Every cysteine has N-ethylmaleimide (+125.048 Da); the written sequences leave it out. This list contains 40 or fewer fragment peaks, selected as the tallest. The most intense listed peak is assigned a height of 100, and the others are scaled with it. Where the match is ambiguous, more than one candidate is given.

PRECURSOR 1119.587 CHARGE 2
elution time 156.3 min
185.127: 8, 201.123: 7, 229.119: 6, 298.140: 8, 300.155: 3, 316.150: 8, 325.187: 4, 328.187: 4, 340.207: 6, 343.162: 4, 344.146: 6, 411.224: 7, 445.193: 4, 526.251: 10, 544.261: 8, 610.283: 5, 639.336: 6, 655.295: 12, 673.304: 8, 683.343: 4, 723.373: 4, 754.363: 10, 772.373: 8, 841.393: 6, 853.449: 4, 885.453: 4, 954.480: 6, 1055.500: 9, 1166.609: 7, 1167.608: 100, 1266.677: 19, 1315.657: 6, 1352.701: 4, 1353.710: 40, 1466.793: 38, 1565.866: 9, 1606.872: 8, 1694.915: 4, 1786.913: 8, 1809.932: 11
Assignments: 185.127 (y1), 201.123 (a2), 229.119 (b2), 298.140 (b3-H2O), 300.155 (y2), 316.150 (b3), 344.146 (int DEV), 411.224 (b4-H2O), 445.193 (int SIDE), 526.251 (b5-H2O), 544.261 (b5), 610.283 (y4), 655.295 (b6-H2O), 673.304 (b6), 723.373 (y5), 754.363 (b7-H2O), 772.373 (b7), 885.453 (b8), 954.480 (b9-H2O), 1167.608 (y9), 1266.677 (y10), 1353.710 (y11), 1466.793 (y12), 1565.866 (y13), 1694.915 (y14), 1809.932 (y15)
Sequence: EVSIDEVLSVPAYLLFYDR(+10)
Match confidence: high, 99%
Also possible: n/a
Formula: C98[13C]6H158N18[15N]4O32
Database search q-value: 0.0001
Protein match: Ubiquitin carboxyl-terminal hydrolase 30 homolog (Usp30, Q9W462)
Residues: 531-549

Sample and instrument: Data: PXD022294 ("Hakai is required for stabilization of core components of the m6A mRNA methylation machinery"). Sample source (organism): Drosophila melanogaster. Digestion enzyme: trypsin. Setup: Q Exactive Plus, HCD.